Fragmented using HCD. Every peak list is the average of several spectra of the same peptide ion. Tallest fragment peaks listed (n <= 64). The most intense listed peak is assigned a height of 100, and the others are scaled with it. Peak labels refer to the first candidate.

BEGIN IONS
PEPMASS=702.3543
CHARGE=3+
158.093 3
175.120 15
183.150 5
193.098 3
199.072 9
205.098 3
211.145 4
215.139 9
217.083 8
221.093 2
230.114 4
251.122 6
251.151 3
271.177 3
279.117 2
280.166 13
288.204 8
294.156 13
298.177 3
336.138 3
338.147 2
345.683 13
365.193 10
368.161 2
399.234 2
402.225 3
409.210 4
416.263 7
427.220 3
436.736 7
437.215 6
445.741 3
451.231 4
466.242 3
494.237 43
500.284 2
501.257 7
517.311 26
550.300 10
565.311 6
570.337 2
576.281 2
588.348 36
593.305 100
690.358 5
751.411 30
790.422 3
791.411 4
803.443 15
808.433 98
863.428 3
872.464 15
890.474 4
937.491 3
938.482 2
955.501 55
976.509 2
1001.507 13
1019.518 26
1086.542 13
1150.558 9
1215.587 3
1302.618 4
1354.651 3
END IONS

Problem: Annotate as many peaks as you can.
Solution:
175.120  y1
288.204  y2
416.263  y3
517.311  y4
588.348  y5
751.411  y6
808.433  y7
955.501  y8
1086.542  y9
1215.587  y10
1302.618  y11
294.156  b2
365.193  b3
494.237  b4
593.305  b5
690.358  b6
345.683  b6^2
803.443  b7
402.225  b7^2
890.474  b8
445.741  b8^2
1019.518  b9
1150.558  b10
1354.651  b12
158.093  y1-17
271.177  y2-17
399.234  y3-17
500.284  y4-17
570.337  y5-18
790.422  y7-18
791.411  y7-17
937.491  y8-18
938.482  y8-17
872.464  b8-18
436.736  b8-18^2
1001.507  b9-18
501.257  b9-18^2
466.242  a4
565.311  a5
183.150  internal PL-28
193.098  internal GY-28
199.072  internal SE-18
205.098  internal FG
211.145  internal PL
217.083  internal SE
221.093  internal GY
230.114  internal TQ
251.122  internal MF-28
279.117  internal MF
280.166  internal PLS-18
298.177  internal PLS
336.138  internal MFG
338.147  internal HAE
368.161  internal FGY
427.220  internal PLSE
437.215  internal HAEV

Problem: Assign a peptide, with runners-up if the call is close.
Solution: [Carbamyl]-IHAEVPLSEMFGYATQLR - almost certain, 99%

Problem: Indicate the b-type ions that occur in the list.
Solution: b2, b3, b4, b5, b6, b7, b8, b9, b10 and b12.